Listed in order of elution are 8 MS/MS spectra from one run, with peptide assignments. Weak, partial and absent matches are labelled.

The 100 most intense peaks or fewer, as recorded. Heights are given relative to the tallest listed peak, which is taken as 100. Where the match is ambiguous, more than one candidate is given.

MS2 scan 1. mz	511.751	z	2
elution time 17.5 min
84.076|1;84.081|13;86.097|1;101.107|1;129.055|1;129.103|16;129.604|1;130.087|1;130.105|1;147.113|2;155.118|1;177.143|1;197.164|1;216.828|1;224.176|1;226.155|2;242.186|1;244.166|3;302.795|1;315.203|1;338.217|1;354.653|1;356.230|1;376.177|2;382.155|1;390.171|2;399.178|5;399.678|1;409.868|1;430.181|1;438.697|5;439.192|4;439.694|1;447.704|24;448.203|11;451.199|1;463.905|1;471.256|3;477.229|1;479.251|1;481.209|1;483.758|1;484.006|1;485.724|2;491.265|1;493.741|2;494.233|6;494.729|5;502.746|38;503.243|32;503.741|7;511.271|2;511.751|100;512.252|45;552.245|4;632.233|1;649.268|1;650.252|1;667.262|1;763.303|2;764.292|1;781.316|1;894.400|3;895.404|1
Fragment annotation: none
Top hit: unknown
Neutral mass: 1021.487 Da

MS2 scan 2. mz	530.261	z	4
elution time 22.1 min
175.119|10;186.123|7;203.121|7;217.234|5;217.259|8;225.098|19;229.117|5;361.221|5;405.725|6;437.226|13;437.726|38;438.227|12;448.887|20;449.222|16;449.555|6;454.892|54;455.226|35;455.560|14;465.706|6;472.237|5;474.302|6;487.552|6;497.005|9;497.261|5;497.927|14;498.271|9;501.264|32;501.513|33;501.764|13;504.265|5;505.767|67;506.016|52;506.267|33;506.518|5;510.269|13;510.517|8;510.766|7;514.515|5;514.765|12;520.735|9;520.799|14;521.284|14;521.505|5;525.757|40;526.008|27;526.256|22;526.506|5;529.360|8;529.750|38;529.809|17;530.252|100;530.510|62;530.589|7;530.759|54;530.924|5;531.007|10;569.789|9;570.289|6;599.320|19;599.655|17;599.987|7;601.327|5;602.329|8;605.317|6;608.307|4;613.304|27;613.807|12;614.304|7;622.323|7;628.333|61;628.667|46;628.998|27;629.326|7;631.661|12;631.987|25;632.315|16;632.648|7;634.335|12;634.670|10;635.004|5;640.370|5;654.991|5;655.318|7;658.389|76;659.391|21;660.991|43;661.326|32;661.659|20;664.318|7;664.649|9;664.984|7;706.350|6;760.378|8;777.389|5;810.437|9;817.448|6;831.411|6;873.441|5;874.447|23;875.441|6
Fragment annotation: 175.119 -> y1, 225.098 -> b2, 361.221 -> y3, 474.302 -> y4, 487.552 -> b13 3+, 505.767 -> p-H3PO4 4+, 506.016 -> p-H3PO4 4+ 13C, 506.267 -> p-H3PO4 4+ 13C2, 506.518 -> p-H3PO4 4+ 13C3, 525.757 -> p-H2O 4+, 526.008 -> p-NH3 4+, 526.256 -> p-NH3 4+ 13C, 526.506 -> p-NH3 4+ 13C2, 608.307 -> y16 3+, 631.987 -> y17 3+, 640.370 -> y6-H2O, 658.389 -> y6, 659.391 -> y6 13C, 660.991 -> y18 3+, 661.326 -> y18 3+ 13C, 661.659 -> y18 3+ 13C2
Top hit: HSAVQRQGSGRES[Phospho]PSLVSR
Estimated confidence: 0.55
Other possibilities: HSAVQRQGS[Phospho]GRESPSLVSR (0.35)
The peaks do not settle the modification site.
Neutral mass: 2117.015 Da

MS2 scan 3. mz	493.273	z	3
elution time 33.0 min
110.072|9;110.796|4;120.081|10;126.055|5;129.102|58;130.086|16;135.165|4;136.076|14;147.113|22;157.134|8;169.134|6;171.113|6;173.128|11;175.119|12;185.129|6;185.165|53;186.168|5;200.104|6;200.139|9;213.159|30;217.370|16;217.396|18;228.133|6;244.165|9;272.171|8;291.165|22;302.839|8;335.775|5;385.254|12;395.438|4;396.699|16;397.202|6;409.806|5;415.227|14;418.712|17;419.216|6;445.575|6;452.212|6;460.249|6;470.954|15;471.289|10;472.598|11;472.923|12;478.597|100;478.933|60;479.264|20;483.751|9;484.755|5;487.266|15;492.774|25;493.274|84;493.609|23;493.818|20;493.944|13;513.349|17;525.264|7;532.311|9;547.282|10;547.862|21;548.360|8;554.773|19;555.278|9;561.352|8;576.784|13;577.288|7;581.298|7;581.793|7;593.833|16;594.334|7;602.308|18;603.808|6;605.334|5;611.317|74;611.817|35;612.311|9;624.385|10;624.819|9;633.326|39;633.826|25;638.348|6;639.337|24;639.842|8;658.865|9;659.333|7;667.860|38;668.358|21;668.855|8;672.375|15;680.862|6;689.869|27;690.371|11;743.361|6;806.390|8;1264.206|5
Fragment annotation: 175.119 -> y1, 185.165 -> a2, 186.168 -> a2 13C, 213.159 -> b2, 272.171 -> y2, 385.254 -> y3, 460.249 -> y12 3+, 483.751 -> y8 2+, 487.266 -> p-H2O 3+, 493.274 -> p 3+, 493.609 -> p 3+ 13C, 493.944 -> p 3+ 13C2, 513.349 -> y4, 547.282 -> b10 2+, 576.784 -> y10 2+, 577.288 -> y10 2+ 13C, 624.819 -> y11-NH3 2+, 633.326 -> y11 2+, 633.826 -> y11 2+ 13C, 680.862 -> y12-H2O 2+, 689.869 -> y12 2+, 690.371 -> y12 2+ 13C
Top hit: VLLGETGKEKLPR with a calcium ion in place of two protons (+37.947 Da); the site is not settled
Estimated confidence: 0.90
Other possibilities: none found
Neutral mass: 1476.797 Da

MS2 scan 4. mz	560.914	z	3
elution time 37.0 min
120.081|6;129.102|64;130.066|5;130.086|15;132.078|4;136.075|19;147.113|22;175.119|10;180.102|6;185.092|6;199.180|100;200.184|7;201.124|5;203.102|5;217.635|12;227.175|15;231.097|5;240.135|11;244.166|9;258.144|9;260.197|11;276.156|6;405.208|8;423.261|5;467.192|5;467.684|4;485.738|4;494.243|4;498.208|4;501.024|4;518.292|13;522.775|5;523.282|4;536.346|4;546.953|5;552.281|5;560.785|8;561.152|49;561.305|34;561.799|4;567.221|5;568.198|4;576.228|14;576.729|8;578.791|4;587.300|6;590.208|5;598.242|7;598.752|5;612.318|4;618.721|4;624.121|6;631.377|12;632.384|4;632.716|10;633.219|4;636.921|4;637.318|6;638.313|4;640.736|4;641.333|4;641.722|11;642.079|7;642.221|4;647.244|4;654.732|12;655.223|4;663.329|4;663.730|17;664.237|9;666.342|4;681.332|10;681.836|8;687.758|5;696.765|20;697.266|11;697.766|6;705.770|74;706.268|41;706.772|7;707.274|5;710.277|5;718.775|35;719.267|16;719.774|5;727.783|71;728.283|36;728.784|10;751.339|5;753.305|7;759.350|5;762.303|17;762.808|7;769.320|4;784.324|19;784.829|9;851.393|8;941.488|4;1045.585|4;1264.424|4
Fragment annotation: 129.102 -> y1-H2O, 130.066 -> y2-NH3 2+, 130.086 -> y1-NH3, 147.113 -> y1, 199.180 -> a2, 200.184 -> a2 13C, 203.102 -> y3 2+, 227.175 -> b2, 258.144 -> y2-H2O, 276.156 -> y2, 598.242 -> y10 2+, 647.244 -> y11-NH3 2+, 718.775 -> y13-H2O 2+, 719.267 -> y13-NH3 2+, 719.774 -> y13-NH3 2+ 13C, 727.783 -> y13 2+, 728.283 -> y13 2+ 13C, 728.784 -> y13 2+ 13C2, 759.350 -> y6, 784.324 -> y14 2+, 784.829 -> y14 2+ 13C
Top hit: LISGDAEPTPEQEEK with a calcium ion in place of two protons (+37.947 Da); the site is not settled
Estimated confidence: 0.90
Other possibilities: none found
Neutral mass: 1679.720 Da

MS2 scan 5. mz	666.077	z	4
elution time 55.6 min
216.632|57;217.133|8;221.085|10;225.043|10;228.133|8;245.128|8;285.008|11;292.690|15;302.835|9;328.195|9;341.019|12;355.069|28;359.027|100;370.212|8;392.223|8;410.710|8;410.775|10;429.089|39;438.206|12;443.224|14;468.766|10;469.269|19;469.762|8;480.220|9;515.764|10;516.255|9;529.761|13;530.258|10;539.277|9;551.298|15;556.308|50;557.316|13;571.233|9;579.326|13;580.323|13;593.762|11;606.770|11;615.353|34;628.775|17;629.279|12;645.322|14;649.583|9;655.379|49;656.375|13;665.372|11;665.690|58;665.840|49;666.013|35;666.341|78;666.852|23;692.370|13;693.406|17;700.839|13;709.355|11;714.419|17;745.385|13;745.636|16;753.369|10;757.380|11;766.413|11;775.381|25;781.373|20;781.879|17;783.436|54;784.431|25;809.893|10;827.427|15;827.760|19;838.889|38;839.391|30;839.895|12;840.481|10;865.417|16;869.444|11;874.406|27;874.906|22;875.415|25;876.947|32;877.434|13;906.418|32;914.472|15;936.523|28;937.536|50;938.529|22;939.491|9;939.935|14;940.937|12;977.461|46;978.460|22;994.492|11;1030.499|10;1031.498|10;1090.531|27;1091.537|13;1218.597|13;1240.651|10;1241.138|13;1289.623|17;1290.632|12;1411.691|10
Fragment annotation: 328.195 -> b6 2+, 392.223 -> b7 2+, 438.206 -> y4, 443.224 -> b4, 480.220 -> y9-H2O 2+, 539.277 -> b5-NH3, 551.298 -> y5, 556.308 -> b5, 557.316 -> b5 13C, 645.322 -> y12 2+, 655.379 -> b6, 700.839 -> y13-NH3 2+, 709.355 -> y13 2+, 757.380 -> y7-H2O, 766.413 -> b7-NH3, 775.381 -> y7, 781.373 -> y15 2+, 781.879 -> y15 2+ 13C, 783.436 -> b7, 838.889 -> y16 2+, 839.391 -> y16 2+ 13C, 839.895 -> y16 2+ 13C2, 865.417 -> y17-H2O 2+, 869.444 -> b17-H2O 2+, 874.406 -> y17 2+, 874.906 -> y17 2+ 13C, 875.415 -> y17 2+ 13C2, 906.418 -> y8, 914.472 -> b8, 939.935 -> y18 2+, 977.461 -> y9, 978.460 -> y9 13C, 1090.531 -> y10, 1091.537 -> y10 13C, 1218.597 -> y11, 1289.623 -> y12, 1290.632 -> y12 13C
Top hit: KENALVQMADGSQAQLAMSHLN[Ammonia-loss]GHK
Estimated confidence: 0.70
Other possibilities: none found
Neutral mass: 2660.279 Da

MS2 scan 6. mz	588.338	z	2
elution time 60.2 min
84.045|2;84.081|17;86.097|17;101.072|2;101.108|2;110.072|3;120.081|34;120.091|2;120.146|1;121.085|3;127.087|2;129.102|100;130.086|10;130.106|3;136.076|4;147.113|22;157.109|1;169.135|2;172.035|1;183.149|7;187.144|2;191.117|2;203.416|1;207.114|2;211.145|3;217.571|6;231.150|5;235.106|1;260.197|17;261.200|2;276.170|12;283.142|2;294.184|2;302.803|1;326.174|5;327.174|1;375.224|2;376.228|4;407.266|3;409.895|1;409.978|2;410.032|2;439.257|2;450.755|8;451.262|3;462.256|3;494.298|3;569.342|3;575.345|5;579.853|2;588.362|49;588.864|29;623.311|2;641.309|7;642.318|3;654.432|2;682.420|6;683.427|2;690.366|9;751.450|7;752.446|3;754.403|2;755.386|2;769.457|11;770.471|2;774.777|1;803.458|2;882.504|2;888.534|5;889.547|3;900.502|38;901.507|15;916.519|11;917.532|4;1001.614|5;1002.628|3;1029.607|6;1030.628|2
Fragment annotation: 84.081 -> Imm-K-NH3, 86.097 -> Imm-L/I, 101.108 -> Imm-K, 120.081 -> Imm-F, 121.085 -> Imm-F 13C, 129.102 -> y1-H2O, 130.086 -> y1-NH3, 130.106 -> y1-H2O 13C, 147.113 -> y1, 260.197 -> y2, 261.200 -> y2 13C, 276.170 -> b2, 326.174 -> internal PID, 327.174 -> internal PID 13C, 375.224 -> y3, 439.257 -> internal PIDL, 450.755 -> y8 2+, 451.262 -> y8 2+ 13C, 462.256 -> y4, 575.345 -> y5, 641.309 -> internal PIDLSD, 642.318 -> internal PIDLSD 13C, 690.366 -> y6, 803.458 -> y7, 900.502 -> y8, 901.507 -> y8 13C
Top hit: FKPIDLSDLK
Estimated confidence: 0.99
Other possibilities: none found
Neutral mass: 1174.661 Da

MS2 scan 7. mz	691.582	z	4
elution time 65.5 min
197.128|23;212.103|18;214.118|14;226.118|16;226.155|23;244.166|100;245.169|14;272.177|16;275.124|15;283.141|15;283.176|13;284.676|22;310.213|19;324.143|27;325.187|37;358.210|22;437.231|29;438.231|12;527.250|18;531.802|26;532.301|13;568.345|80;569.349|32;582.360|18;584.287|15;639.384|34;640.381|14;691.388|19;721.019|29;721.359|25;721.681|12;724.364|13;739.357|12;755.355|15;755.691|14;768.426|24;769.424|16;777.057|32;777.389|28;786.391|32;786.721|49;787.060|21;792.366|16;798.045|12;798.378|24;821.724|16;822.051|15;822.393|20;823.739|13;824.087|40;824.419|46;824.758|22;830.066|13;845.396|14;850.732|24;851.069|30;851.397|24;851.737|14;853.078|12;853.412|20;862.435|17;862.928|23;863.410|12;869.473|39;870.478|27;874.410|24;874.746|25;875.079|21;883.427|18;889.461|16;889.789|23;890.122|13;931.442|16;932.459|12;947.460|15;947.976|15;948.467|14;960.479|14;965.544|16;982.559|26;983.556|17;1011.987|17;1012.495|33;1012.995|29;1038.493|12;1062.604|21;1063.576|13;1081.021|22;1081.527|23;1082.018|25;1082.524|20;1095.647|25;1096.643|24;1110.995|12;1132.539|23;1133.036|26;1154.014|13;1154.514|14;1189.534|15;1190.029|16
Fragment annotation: 214.118 -> b3, 226.155 -> y2-H2O, 244.166 -> y2, 245.169 -> y2 13C, 283.141 -> b4-H2O, 283.176 -> y5-NH3 2+, 531.802 -> y10 2+, 532.301 -> y10 2+ 13C, 582.360 -> y5, 965.544 -> y9, 1038.493 -> y19 2+, 1062.604 -> y10, 1132.539 -> y21 2+, 1133.036 -> y21 2+ 13C
Top hit: AAASAQTSSAVETLPM[Oxidation]MPPQSAPIQPK, carrying a potassium ion in place of a proton (+37.956 Da) at an undetermined site
Estimated confidence: 0.20
Other possibilities: AAASAQTSSAVETLPMM[Oxidation]PPQSAPIQPK with a potassium ion in place of a proton (+37.956 Da); the site is not settled (0.15)
The peaks do not settle the modification site.
Neutral mass: 2762.299 Da

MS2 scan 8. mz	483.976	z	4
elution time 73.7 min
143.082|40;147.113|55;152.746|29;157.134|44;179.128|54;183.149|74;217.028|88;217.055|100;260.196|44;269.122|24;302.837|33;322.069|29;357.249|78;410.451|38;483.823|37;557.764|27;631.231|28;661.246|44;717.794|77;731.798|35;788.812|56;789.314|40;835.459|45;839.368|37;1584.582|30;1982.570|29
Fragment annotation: 143.082 -> b2, 147.113 -> y1, 179.128 -> y3 2+, 260.196 -> y2, 269.122 -> internal GNP, 357.249 -> y3, 557.764 -> y10 2+, 731.798 -> b13 2+, 788.812 -> b14 2+, 789.314 -> b14 2+ 13C, 839.368 -> y14 2+
Top hit: AAIDWFDGKEFSGNPIK plus a calcium ion in place of two protons (+37.947 Da), site not determined
Estimated confidence: 0.40
Other possibilities: none found
Neutral mass: 1931.875 Da

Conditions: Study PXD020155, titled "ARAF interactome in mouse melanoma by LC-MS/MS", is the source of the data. The specimen is from Mus musculus. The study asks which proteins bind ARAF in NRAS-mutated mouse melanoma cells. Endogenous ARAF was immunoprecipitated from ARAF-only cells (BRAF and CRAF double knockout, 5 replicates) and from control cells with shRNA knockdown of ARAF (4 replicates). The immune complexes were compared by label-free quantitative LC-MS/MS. The sample: strain: NRAS-mutated mouse melanoma cells; material: cultured melanoma cells; medium: HAM F-12 with 10% fetal bovine serum; extract: anti-ARAF immunoprecipitation, on-bead tryptic digest. Enzyme: trypsin. Instrument: Q Exactive HF-X (fragmentation by HCD).